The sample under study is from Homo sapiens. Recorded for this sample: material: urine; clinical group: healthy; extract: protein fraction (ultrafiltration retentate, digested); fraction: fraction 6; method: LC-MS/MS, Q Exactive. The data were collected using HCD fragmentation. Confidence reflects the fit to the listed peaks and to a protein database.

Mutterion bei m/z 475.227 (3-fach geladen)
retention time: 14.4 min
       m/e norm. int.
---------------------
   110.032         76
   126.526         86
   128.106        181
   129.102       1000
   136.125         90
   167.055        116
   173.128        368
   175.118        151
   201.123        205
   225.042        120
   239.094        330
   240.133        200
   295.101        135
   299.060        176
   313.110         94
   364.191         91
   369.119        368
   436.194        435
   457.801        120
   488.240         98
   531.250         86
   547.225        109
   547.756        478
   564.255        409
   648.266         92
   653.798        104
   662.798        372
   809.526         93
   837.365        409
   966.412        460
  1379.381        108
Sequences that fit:
- VTEKEC(+57.02)LQTC(+57.02)R [firm]
Molecular formula: C56H98N18O21S2
From protein: Protein AMBP (AMBP, P02760)
Protein positions: 272-282
Organism: Homo sapiens
Marked peaks: 175.118 [y1], 436.194 [y3], 564.255 [y4], 837.365 [y6], 966.412 [y7], 547.756 [y8++], 662.798 [y10++], 201.123 [b2], 547.225 [y4-NH3], 653.798 [y10-H2O++], 173.128 [a2]